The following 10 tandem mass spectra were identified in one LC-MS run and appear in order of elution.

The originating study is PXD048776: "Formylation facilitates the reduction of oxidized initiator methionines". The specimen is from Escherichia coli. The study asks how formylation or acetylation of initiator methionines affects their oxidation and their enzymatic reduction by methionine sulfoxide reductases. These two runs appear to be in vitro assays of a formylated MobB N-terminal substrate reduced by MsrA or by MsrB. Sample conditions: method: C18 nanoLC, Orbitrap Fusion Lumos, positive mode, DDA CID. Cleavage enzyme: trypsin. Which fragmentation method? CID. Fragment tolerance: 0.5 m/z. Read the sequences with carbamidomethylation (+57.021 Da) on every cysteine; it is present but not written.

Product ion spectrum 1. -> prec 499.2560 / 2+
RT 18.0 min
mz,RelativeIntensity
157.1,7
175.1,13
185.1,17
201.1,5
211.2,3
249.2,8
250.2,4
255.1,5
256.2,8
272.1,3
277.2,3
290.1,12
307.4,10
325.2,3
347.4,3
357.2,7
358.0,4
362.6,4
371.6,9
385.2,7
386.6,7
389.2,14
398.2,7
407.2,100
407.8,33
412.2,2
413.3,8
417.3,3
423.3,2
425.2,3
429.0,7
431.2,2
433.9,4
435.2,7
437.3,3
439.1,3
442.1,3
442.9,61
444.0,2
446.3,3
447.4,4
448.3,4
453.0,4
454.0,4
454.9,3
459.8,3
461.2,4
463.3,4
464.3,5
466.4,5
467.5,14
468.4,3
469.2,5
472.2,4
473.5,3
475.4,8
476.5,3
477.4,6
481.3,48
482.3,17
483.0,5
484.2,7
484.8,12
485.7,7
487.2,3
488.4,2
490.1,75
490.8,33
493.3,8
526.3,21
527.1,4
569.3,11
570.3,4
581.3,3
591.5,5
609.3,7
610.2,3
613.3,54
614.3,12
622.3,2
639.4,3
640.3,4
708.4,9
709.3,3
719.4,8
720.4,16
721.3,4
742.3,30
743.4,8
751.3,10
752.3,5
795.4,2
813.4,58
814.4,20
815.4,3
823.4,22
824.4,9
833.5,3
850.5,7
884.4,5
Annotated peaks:
y1 175.1
b2 185.1
b3 256.2
y2-H2O 272.1
y2 290.1
y5^2 307.4
y6^2 371.6
b4 385.2
y3 389.2
y7^2 407.2
y8^2 442.9
b5 472.2
precursor-H2O^2 490.1
y4 526.3
y4 M+1 527.1
b6 609.3
b6 M+1 610.2
y5 613.3
y5 M+1 614.3
b7 708.4
b7 M+1 709.3
y6 742.3
y6 M+1 743.4
y7 813.4
y7 M+1 814.4
b8 823.4
b8 M+1 824.4
y8 884.4
Peptide call: LAAESHVDR (0.99)
Backbone bonds with an ion: 8 of 8; Residues whose order the peaks leave open: none

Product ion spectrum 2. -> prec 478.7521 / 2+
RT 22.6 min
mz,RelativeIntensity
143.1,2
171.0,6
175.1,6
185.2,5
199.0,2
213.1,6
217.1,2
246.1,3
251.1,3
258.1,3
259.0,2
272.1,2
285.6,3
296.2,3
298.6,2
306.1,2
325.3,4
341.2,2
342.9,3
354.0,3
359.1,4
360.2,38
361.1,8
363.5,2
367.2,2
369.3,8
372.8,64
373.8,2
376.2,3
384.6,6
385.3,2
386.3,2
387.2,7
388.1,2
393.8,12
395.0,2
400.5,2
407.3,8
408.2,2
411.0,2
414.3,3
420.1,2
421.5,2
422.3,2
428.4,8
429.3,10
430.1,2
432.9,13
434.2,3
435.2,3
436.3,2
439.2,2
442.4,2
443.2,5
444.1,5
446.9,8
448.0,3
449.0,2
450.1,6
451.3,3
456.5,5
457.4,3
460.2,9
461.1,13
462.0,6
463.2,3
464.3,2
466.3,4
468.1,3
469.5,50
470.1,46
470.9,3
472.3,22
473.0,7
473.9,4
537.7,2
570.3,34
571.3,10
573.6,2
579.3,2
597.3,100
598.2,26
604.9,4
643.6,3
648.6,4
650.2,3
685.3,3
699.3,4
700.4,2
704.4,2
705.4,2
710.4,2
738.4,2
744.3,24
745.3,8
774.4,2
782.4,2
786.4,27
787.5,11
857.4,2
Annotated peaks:
y1 175.1
a2 185.2
b2 213.1
y2 272.1
b3 360.2
b3 M+1 361.1
y6^2 372.8
y7^2 or a4 429.3
precursor-H2O^2 469.5
y5 597.3
y5 M+1 598.2
b6 685.3
y6 744.3
y6 M+1 745.3
y7 857.4
Peptide call: VLM[Oxidation]PNNPR (0.99)
Backbone bonds with an ion: 5 of 7; Organism: Escherichia coli; Residues whose order the peaks leave open: P4-N6

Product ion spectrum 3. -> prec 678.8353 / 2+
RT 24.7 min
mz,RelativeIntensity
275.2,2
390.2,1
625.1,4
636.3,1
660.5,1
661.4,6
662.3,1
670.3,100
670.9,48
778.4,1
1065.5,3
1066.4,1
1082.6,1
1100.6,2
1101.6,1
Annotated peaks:
y3 275.2
y4 390.2
y6 636.3
precursor-H2O^2 670.3
y8 778.4
b11-NH3 1065.5
b11-NH3 M+1 1066.4
y12 1100.6
y12 M+1 1101.6
Peptide call: QQAGGHAAFVDAGK (0.90)
Backbone bonds with an ion: 5 of 13; Organism: Escherichia coli; Residues whose order the peaks leave open: A3-H6, F9-V10, A12-K14

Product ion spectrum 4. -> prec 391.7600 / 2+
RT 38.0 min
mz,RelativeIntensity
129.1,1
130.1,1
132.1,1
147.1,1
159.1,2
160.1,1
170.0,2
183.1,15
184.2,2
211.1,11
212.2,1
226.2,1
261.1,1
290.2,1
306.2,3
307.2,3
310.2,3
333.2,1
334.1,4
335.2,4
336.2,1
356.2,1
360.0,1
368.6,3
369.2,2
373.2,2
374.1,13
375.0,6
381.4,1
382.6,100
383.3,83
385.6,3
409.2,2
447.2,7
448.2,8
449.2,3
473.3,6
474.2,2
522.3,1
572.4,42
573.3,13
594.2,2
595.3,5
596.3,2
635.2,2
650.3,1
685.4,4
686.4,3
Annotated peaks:
a2 183.1
b2 211.1
b3 310.2
y3 374.1
precursor-H2O^2 382.6
y4 473.3
y4 M+1 474.2
y5 572.4
y5 M+1 573.3
y6 685.4
Peptide call: PIVVINK (0.99)
Backbone bonds with an ion: 4 of 6; Organism: Escherichia coli; Residues whose order the peaks leave open: I5-K7

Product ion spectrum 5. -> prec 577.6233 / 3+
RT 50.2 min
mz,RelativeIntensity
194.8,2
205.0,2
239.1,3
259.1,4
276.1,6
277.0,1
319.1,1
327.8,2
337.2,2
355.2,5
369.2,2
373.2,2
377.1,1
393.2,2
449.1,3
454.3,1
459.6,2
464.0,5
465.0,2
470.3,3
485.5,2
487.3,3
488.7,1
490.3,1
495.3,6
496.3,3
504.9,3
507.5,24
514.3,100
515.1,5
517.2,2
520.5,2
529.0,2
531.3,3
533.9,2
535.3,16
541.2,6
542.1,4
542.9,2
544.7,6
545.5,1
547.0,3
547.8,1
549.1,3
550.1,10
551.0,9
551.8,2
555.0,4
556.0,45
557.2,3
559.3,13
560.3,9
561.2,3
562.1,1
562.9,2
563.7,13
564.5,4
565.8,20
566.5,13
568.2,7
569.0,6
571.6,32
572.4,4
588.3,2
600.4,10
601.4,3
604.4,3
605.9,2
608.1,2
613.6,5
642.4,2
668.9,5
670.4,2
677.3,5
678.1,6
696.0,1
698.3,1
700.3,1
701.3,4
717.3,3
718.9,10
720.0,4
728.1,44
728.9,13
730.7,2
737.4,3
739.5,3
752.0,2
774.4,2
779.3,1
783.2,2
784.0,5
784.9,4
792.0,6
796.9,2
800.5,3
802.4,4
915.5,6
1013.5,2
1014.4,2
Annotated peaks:
y8^2 507.5
y9^2 563.7
b9^2 565.8
precursor-H2O^3 571.6
y5 600.4
y5 M+1 601.4
y10^2 613.6
y11^2 677.3
b6 717.3
b12-H2O^2 or y12-H2O^2 718.9
y12^2 or b12^2 728.1
y6 737.4
y13^2 792.0
Peptide call: M[Oxidation]QTQVLFEHPLNEK at M+1 (0.99)
Backbone bonds with an ion: 7 of 13; Organism: Escherichia coli; Residues whose order the peaks leave open: Q2-T3, F7-E8, P10-K14

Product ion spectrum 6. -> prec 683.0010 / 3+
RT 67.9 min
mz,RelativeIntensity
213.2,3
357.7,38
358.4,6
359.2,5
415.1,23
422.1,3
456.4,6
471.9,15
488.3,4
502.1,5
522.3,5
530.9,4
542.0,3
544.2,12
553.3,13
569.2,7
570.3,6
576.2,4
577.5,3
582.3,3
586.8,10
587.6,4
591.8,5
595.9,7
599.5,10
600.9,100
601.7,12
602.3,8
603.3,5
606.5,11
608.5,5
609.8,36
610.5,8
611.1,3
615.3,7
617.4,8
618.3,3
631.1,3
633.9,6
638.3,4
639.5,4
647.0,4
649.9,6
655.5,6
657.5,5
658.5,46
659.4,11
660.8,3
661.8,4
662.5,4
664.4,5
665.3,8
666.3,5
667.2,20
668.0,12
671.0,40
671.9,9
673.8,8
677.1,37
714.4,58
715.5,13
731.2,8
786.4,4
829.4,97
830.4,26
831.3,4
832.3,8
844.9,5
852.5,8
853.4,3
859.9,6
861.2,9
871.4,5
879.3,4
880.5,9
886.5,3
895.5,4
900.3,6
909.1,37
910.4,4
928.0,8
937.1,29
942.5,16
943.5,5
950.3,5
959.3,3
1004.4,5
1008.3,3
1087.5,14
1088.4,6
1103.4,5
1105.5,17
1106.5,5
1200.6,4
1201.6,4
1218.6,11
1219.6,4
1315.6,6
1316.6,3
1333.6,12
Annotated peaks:
b2 213.2
y6^2 357.7
y7^2 415.1
y8^2 471.9
y4 488.3
y9^2 522.3
b10-H2O^2 544.2
b10^2 553.3
y11-H2O^2 or y5-H2O 599.5
b11-H2O^2 600.9
b5 602.3
b11^2 609.8
y5 617.4
y5 M+1 618.3
b12-H2O^2 658.5
b12^2 667.2
precursor-H2O^3 677.1
y6 714.4
y6 M+1 715.5
y7 829.4
y7 M+1 830.4
b15^2 844.9
y15-H2O^2 852.5
y15^2 861.2
b16^2 880.5
y16-H2O^2 909.1
b17-H2O^2 928.0
b17^2 937.1
y8 942.5
y8 M+1 943.5
b9 1004.4
b10-H2O 1087.5
b10-H2O M+1 1088.4
b10 1105.5
b10 M+1 1106.5
b11-H2O 1200.6
b11 1218.6
b11 M+1 1219.6
b12-H2O 1315.6
b12 1333.6
Peptide call: LVIEM[Oxidation]ETN[Deamidated]GTIDPEEAIR (0.98)
Backbone bonds with an ion: 12 of 17; Organism: Escherichia coli; Residues whose order the peaks leave open: L1-V2, E4-M5, E6-G9

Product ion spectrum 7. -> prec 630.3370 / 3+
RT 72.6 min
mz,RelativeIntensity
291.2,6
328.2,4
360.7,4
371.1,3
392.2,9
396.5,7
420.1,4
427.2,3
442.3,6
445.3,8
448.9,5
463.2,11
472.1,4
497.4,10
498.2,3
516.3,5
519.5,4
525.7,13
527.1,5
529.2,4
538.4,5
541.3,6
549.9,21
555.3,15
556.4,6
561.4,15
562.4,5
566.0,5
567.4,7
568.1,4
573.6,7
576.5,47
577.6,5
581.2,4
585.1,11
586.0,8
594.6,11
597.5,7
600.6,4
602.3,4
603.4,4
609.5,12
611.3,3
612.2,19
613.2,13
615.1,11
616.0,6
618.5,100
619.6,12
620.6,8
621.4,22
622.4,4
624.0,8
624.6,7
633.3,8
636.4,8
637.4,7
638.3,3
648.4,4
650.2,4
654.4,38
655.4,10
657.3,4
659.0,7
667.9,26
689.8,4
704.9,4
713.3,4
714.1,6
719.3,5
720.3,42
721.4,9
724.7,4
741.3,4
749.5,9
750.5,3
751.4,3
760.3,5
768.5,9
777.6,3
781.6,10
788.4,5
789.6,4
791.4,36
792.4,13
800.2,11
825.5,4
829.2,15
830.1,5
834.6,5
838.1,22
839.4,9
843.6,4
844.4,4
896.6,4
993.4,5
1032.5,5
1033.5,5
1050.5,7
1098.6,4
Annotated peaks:
b3 328.2
y4 392.2
b4 442.3
y5-H2O 445.3
y5 463.2
y11^2 or b10-H2O^2 497.4
y12^2 525.7
b11^2 549.9
b5 555.3
b5 M+1 556.4
y13^2 561.4
y6 or b12-H2O^2 576.5
y14^2 618.5
y7 633.3
b6-H2O 636.4
b6 654.4
b6 M+1 655.4
y15^2 667.9
y8 720.3
y8 M+1 721.4
b16^2 749.5
b7-NH3 751.4
b7 768.5
y17^2 781.6
y9 791.4
y9 M+1 792.4
b17^2 800.2
y18^2 838.1
b8 839.4
b9 896.6
y11 993.4
y12 1050.5
b11 1098.6
Peptide call: TILNLVNAGN[Deamidated]SASGLATSGK (0.95)
Backbone bonds with an ion: 14 of 19; Organism: Escherichia coli; Residues whose order the peaks leave open: T1-I2, N10-S11, G14-L15, S18-K20

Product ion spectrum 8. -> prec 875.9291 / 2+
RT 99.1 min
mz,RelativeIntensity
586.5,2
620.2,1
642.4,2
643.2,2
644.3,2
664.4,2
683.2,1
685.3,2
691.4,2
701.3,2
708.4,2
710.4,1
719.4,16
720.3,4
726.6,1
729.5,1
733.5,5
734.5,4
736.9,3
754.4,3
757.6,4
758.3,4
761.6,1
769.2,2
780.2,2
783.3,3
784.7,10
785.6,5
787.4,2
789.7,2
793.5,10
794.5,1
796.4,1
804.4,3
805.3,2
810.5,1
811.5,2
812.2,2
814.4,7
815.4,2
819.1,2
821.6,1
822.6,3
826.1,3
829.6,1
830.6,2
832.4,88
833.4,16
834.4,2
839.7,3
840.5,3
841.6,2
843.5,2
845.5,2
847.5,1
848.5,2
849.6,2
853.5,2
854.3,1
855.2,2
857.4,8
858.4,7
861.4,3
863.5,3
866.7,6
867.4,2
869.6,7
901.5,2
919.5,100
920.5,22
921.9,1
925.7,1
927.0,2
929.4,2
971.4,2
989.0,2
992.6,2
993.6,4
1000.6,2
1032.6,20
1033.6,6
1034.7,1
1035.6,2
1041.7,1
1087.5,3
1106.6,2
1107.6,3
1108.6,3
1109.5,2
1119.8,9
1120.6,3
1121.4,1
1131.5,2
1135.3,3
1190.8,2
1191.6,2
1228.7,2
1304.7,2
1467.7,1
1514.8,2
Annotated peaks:
b6 719.4
b6 M+1 720.3
b7-H2O 814.4
b7 832.4
b7 M+1 833.4
y10 919.5
y10 M+1 920.5
b8 929.4
y11 1032.6
y11 M+1 1033.6
b10 1087.5
b15 1514.8
Peptide call: FVDEEVLPGTGLDAAAF (0.90)
Backbone bonds with an ion: 5 of 16; Organism: Escherichia coli; Residues whose order the peaks leave open: F1-V6, G9-T10, G11-A15, A16-F17

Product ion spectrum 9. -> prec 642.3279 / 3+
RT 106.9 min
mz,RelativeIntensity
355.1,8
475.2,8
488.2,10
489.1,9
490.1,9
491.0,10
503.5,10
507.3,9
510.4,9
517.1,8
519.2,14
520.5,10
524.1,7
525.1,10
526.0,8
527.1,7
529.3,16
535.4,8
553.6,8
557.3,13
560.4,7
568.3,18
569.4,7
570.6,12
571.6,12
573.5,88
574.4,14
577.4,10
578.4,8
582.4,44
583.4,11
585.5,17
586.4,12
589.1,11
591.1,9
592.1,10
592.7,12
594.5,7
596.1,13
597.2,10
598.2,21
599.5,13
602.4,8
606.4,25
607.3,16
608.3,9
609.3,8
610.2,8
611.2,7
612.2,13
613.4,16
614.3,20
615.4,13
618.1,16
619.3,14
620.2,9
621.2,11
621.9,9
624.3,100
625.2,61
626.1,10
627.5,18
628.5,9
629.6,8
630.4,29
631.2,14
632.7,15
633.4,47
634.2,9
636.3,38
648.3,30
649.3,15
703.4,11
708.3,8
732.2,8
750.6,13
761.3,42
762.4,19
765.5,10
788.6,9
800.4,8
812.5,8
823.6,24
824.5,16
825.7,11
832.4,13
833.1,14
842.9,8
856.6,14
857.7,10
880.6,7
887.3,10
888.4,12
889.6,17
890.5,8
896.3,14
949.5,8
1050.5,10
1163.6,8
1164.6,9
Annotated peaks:
b8^2 475.2
y8^2 488.2
y4 519.2
y9^2 524.1
b10-H2O^2 573.5
b10^2 582.4
precursor-H2O^3 636.3
y5 648.3
y5 M+1 649.3
b12^2 703.4
y6 761.3
y6 M+1 762.4
b6 765.5
y14^2 832.4
b15-H2O^2 880.6
b15^2 889.6
b8 949.5
b9 1050.5
b10 1163.6
Peptide call: LFFDNQLATLLEDQEK at M+1 (0.99)
Backbone bonds with an ion: 9 of 15; Organism: Escherichia coli; Residues whose order the peaks leave open: L1-F2, F3-Q6, D13-E15

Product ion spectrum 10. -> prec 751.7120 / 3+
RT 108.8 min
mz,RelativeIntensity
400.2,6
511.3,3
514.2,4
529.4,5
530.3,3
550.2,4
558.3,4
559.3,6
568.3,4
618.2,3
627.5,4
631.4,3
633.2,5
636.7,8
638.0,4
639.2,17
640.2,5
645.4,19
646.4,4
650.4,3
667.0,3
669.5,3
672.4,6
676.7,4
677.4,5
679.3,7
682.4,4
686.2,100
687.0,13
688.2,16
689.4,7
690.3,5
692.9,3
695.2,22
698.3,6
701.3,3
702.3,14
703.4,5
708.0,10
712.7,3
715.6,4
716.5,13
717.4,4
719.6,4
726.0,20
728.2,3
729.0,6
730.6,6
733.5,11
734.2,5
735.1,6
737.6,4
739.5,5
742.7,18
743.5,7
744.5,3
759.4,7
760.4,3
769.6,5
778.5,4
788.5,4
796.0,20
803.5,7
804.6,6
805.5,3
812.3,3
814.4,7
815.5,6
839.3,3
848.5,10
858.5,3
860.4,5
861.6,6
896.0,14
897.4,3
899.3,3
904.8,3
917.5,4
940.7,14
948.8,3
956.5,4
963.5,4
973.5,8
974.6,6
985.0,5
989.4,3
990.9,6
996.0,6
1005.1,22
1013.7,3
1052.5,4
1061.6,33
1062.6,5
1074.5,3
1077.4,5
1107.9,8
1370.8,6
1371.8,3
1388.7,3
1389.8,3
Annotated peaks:
b5 400.2
y5 558.3
b8 639.2
b8 M+1 640.2
y6 645.4
y6 M+1 646.4
y7 716.5
y7 M+1 717.4
b16^2 726.0
b18-H2O^2 796.0
y8 803.5
b19^2 848.5
b20-H2O^2 896.0
b21^2 940.7
b11 963.5
y10 989.4
b22^2 1005.1
b23^2 1061.6
y14 1389.8
Peptide call: AAGEAPAAPQVTAEDASASLAELL (0.90)
Backbone bonds with an ion: 12 of 23; Organism: Escherichia coli; Residues whose order the peaks leave open: A1-A5, P6-A8, P9-Q10, T12-E14, D15-A16, L20-A21